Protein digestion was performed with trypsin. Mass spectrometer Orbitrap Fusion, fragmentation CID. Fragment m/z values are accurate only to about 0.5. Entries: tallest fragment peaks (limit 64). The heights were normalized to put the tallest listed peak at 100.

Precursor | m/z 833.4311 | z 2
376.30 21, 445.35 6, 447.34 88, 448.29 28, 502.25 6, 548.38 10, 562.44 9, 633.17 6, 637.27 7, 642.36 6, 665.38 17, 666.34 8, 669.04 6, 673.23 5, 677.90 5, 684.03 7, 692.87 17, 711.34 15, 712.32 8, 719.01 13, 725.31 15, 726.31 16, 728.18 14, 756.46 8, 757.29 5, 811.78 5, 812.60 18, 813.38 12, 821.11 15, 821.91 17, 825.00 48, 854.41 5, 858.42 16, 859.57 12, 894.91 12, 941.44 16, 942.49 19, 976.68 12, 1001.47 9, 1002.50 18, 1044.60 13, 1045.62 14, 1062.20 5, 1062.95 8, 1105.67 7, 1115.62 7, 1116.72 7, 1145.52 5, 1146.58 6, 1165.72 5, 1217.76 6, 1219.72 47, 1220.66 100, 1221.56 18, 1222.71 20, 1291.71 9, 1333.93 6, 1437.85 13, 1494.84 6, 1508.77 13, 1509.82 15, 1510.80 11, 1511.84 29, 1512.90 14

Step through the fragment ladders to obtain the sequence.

The precursor ion at m/z 833.4311 carries charge 2+, so its neutral mass is 1664.848 Da.

y ions: C-terminus first, starting mass water plus a proton (19.018):
y1 376.30: +357.28 = K(+229.16)
y2 447.34: +71.04 = A
y3 562.44: +115.10 = D
y4 725.31: +162.87 = Y
y5 854.41: +129.10 = E
y6 1001.47: +147.06 = F
What is left from the last y ion to MH+: 664.38 = unidentified residues

b-ion ladder, read starting at the N-terminus, from a single proton (1.007):
b2 445.35: +444.34 = a gap that may be N + T, or Q + S, after taking off the terminal +229.16 (this step gives no order)
b3 502.25: +56.90 = G
b4 665.38: +163.13 = Y
b6 941.44: +276.06 = a gap that may be E + F, or E + M(+15.99), or L/I + Y (this step gives no order)
b8 1219.72: +278.28 = a gap that may be D + Y, or F + M, or M + M(+15.99) (this step gives no order)
MH+ minus water minus the last b ion: 428.12 = a gap that may be A + K(+229.16) (this step gives no order)

Result: [444.34]GYFEYDAK[TMT6plex], incomplete where a mass is shown.

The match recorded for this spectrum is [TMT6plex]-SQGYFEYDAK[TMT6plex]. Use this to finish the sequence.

The gap of 444.34 is [TMT6plex]-SQ, calculated 444.254.
Whole peptide: calculated 1664.845 Da, measured 1664.848.

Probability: 0.99
Peak labels: y2 (447.34) | b8 (1219.72) | y2 M+1 (448.29) | y1 (376.30) | b4 (665.38) | b6 (941.44) | y4 (725.31) | y6 (1001.47) | y3 (562.44) | b4 M+1 (666.34) | a4 (637.27) | b2 (445.35) | b3 (502.25) | y7-H2O (1146.58) | y5 (854.41)